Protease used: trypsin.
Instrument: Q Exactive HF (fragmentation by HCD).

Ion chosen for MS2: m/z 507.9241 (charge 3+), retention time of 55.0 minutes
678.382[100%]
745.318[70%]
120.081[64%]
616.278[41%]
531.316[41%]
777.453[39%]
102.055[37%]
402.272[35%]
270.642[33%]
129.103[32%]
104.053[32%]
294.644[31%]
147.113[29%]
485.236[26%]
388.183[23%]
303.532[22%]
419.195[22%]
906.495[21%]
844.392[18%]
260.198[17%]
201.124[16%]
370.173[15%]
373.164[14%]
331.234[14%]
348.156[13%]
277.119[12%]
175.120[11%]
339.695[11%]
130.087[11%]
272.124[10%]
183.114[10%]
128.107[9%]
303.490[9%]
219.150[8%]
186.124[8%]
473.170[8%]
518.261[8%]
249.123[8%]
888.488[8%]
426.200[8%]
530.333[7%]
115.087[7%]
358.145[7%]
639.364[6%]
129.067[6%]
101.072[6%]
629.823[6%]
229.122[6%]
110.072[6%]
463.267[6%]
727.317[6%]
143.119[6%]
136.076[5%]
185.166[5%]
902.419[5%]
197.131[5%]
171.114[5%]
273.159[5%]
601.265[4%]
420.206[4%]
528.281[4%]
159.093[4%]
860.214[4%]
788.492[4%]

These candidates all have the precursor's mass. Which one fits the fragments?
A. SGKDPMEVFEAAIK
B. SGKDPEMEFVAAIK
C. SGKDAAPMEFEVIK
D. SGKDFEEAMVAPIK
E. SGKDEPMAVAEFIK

Result: A, SGKDPMEVFEAAIK. The matched b and y ions number 16 for A, 10 for B, 4 for C, 4 for D and 7 for E.

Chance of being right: 90%
Peak labels: 102.055 [E immonium], 104.053 [M immonium], 120.081 [F immonium], 129.103 [y1-H2O], 130.087 [y1-NH3], 147.113 [y1], 186.124 [GK internal], 249.123 [FE-CO internal], 260.198 [y2], 272.124 [EAA internal], 273.159 [b3], 277.119 [FE internal], 331.234 [y3], 339.695 [y6(2+)], 348.156 [FEA internal], 358.145 [PME internal], 370.173 [b4-H2O], 373.164 [b7(2+)], 388.183 [b4], 402.272 [y4], 419.195 [FEAA internal], 473.170 [DPME internal], 485.236 [b5], 531.316 [y5], 616.278 [b6], 678.382 [y6], 727.317 [b7-H2O], 745.318 [b7], 777.453 [y7], 844.392 [b8], 888.488 [y8-H2O], 906.495 [y8]